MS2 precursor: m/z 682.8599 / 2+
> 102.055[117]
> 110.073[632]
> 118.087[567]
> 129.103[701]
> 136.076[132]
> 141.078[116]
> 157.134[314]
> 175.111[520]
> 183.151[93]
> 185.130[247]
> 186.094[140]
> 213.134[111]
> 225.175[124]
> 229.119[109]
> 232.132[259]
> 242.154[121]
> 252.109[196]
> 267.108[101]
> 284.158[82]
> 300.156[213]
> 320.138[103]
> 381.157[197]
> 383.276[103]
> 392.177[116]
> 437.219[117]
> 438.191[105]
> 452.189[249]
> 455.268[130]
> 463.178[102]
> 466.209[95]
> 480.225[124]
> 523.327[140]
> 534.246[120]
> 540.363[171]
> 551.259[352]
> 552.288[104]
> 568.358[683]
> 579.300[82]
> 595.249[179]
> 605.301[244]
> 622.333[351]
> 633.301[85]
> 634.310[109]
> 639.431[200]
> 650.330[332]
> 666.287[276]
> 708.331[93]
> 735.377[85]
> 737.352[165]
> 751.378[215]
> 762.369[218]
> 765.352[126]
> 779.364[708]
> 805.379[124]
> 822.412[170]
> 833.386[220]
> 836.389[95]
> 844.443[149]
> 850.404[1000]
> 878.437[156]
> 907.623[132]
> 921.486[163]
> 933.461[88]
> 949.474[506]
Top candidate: ALDVNHEAVLAGGV, 99%
Elemental formula: C59H97N17O20
Monoisotopic mass: 1363.7096 Da
Explained intensity: 52%
Cleavages seen: 9 of 13
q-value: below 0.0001
From protein: 2-isopropylmalate synthase (leuA, P42455)
Location: 603-616
Neutral mass: 1363.705 Da
What each peak is:
immonium E 102.055
immonium H 110.073
y1 118.087
a2 157.134
y2 175.111
b2 185.130
y3 232.132
b3 300.156
int NHE 381.157
int HEAV 437.219
int NHEA 452.189
int DVNH 466.209
int VNHE 480.225
a6 622.333
b6-NH3 633.301
b6 650.330
a7 751.378
b7 779.364
a8 822.412
b8-NH3 833.386
b8 850.404
a9 921.486
b9 949.474

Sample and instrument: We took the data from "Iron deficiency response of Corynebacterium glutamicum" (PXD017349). The sample analysed here came from Corynebacterium glutamicum ATCC 13032. The sample: strain: ATCC 13032; genotype: wild type; material: cells; medium: glucose minimal medium; time: late exponential phase; treatment: regular iron; dose: 36 µM iron. The protease here was trypsin. MS instrument: TripleTOF 6600.